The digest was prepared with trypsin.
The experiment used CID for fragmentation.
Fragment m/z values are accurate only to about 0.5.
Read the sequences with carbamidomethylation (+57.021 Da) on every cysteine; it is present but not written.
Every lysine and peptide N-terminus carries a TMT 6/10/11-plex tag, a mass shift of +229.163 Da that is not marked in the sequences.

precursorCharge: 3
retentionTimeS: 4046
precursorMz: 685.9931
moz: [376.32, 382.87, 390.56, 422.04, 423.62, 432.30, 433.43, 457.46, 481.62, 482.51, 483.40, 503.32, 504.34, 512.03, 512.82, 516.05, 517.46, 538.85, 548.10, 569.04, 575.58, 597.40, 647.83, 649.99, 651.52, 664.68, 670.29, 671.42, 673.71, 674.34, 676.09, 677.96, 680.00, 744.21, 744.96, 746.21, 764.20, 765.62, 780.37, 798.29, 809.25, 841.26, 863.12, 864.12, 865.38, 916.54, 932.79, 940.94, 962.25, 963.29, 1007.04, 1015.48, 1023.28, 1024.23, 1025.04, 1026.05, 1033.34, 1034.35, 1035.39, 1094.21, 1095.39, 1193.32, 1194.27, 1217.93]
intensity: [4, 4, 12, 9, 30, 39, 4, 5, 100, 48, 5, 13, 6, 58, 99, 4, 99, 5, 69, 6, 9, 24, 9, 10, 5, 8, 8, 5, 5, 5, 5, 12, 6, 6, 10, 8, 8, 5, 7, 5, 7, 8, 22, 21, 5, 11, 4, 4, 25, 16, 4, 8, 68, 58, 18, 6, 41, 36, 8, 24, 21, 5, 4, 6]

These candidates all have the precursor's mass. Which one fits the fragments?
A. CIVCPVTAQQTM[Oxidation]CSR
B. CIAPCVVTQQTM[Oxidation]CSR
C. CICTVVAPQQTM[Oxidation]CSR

Select C (CICTVVAPQQTM[Oxidation]CSR). The number of matched b and y ions is 7 for A, 7 for B and 16 for C.

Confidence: 0.99
Annotated peaks: y3 (422.04), b6^2+ (481.62), y8-18^2+ or b2 (503.32), y8^2+ (512.03), b7^2+ (517.46), y9^2+ (548.10), y4 (569.04), y10^2+ (597.40), y5 (670.29), p-18^3+ (680.00), b11^2+ (744.21), b4-18 (746.21), b4 (764.20), y6 (798.29), b5 (863.12), b6 (962.25), b6 isotope (963.29), y8 (1023.28), b7 (1033.34), y9 (1094.21), y10 (1193.32), y10 isotope (1194.27)